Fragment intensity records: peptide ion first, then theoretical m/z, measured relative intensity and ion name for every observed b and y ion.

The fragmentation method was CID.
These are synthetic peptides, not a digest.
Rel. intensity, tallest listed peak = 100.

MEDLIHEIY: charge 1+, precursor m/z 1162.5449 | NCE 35
561.267 15 y4
602.285 2 b5
674.351 2 y5
739.344 16 b6
787.435 2 y6
868.387 70 b7
902.462 4 y7
981.471 100 b8

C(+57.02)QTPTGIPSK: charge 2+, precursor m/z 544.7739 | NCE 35
234.145 3 y2
289.096 21 b2
331.198 100 y3
350.205 3 y7²⁺
390.144 22 b3
400.729 1 y8²⁺
444.282 3 y4
487.197 3 b4
501.303 6 y5
588.245 2 b5
602.351 3 y6
645.266 1 b6
699.404 40 y7
758.350 42 b7
800.451 39 y8
855.403 2 b8
942.435 4 b9

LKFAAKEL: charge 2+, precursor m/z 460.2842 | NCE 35
242.186 28 b2
261.145 1 y2
389.239 15 y3
394.737 17 b7²⁺
403.742 29 y7²⁺
531.329 21 b5
659.424 8 b6
678.382 100 y6
788.466 3 b7
806.477 4 y7

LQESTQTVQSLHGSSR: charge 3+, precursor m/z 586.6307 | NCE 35
242.150 10 b2
371.193 4 b3
372.193 3 y7²⁺
406.204 2 y4
436.223 2 y8²⁺
458.225 1 b4
485.757 3 y9²⁺
536.281 5 y10²⁺
543.263 10 y5
559.272 2 b5
600.310 3 y11²⁺
650.834 8 y12²⁺
656.347 2 y6
676.844 3 b12²⁺
694.350 25 y13²⁺
743.379 2 y7
758.871 100 y14²⁺
822.900 3 y15²⁺
871.438 2 y8

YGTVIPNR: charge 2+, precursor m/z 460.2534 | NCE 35
221.092 8 b2
322.140 18 b3
350.211 9 y6²⁺
386.215 100 y3
421.208 22 b4
499.299 64 y4
534.292 46 b5
598.367 29 y5
699.415 15 y6
756.436 5 y7

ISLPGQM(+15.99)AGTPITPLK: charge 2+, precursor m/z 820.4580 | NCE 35
357.250 4 y3
458.297 5 y4
663.858 100 y13²⁺
668.434 11 y6
720.400 22 y14²⁺
769.482 1 y7
826.503 1 y8
897.540 3 y9
972.482 4 b10
1044.576 3 y10
1182.619 4 b12
1283.666 3 b13
1326.709 6 y13

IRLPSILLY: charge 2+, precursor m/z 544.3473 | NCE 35
182.081 8 y1
295.165 18 y2
340.726 1 b6²⁺
383.277 3 b3
397.268 36 b7²⁺
408.249 4 y3
453.810 100 b8²⁺
521.333 2 y4
567.361 1 b5
680.445 10 b6
705.418 1 y6
793.529 49 b7
818.502 1 y7
906.614 22 b8

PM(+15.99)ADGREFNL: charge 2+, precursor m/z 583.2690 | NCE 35
245.095 29 b2
246.145 7 y2
316.133 9 b3
368.193 2 y6²⁺
387.166 3 b7²⁺
393.213 3 y3
431.159 28 b4
460.700 17 b8²⁺
517.722 100 b9²⁺
534.743 5 y9²⁺
644.282 5 b6
735.378 43 y6
773.325 7 b7
850.405 22 y7
920.393 16 b8
921.442 86 y8
1034.436 3 b9
1068.478 12 y9